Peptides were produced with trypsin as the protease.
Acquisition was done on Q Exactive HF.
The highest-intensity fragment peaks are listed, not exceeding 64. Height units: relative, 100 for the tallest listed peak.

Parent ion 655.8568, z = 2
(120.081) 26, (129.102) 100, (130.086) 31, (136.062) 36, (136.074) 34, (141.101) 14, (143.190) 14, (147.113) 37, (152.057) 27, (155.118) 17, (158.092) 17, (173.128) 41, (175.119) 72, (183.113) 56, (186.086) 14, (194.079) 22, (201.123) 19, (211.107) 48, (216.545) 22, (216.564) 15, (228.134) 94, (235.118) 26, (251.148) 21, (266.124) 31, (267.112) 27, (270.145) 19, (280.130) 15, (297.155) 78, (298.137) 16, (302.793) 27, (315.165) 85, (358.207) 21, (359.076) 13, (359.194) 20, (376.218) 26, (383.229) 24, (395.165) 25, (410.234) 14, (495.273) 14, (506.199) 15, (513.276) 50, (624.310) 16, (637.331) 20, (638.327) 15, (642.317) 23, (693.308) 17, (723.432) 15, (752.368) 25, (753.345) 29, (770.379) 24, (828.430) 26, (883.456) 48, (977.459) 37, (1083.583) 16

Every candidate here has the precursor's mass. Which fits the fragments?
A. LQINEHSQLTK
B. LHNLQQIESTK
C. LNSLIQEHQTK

C (LNSLIQEHQTK).

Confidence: very high
Fragment ions: 129.102 y1-H2O; 130.086 y1-NH3; 147.113 y1; 173.128 int(SL-CO); 183.113 int(SL-H2O); 201.123 int(SL); 211.107 b2-NH3; 228.134 b2; 266.124 int(HQ); 297.155 b3-H2O; 298.137 b3-NH3; 315.165 b3; 358.207 y3-H2O; 359.194 y3-NH3; 376.218 y3; 395.165 int(QEH); 410.234 b4-H2O; 495.273 y4-H2O; 513.276 y4; 624.310 y5-H2O; 642.317 y5; 752.368 y6-H2O; 753.345 y6-NH3; 770.379 y6; 883.456 y7; 1083.583 y9